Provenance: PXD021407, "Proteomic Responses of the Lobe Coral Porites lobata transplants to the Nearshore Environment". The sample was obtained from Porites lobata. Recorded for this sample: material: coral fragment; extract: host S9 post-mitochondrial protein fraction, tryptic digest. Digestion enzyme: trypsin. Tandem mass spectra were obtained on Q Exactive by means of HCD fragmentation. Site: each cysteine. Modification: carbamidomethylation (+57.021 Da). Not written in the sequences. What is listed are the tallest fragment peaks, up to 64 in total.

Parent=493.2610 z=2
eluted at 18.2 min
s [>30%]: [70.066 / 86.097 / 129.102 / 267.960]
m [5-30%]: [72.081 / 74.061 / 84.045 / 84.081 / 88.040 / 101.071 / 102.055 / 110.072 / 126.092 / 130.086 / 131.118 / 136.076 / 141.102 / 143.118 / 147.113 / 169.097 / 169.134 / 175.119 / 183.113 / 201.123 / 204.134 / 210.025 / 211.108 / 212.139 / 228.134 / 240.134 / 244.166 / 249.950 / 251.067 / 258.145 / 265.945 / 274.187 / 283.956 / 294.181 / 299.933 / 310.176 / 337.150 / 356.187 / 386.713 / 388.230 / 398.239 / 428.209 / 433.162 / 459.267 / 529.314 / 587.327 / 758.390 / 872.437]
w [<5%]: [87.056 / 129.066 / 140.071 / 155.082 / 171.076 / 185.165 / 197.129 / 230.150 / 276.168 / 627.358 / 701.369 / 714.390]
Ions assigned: 175.119 (y1 +R) | 274.187 (y2 +V) | 388.230 (y3 +N) | 459.267 (y4 +A) | 587.327 (y5 +Q) | 701.369 (y6 +N) | 758.390 (y7 +G) | 872.437 (y8 +N) | 228.134 (b2 +LN) | 428.209 (y8-17(2+)) | 211.108 (b2-17) | 72.081 (imm(V)) | 84.045 (imm(Q-17)) | 86.097 (imm(L/I)) | 87.056 (imm(N)) | 101.071 (imm(Q))
Candidate peptides:
1. LNGNQANVR, probability 0.99
Modified residues: none; Theoretical neutral mass: 984.5101 Da; Precursor error: -2.7 ppm; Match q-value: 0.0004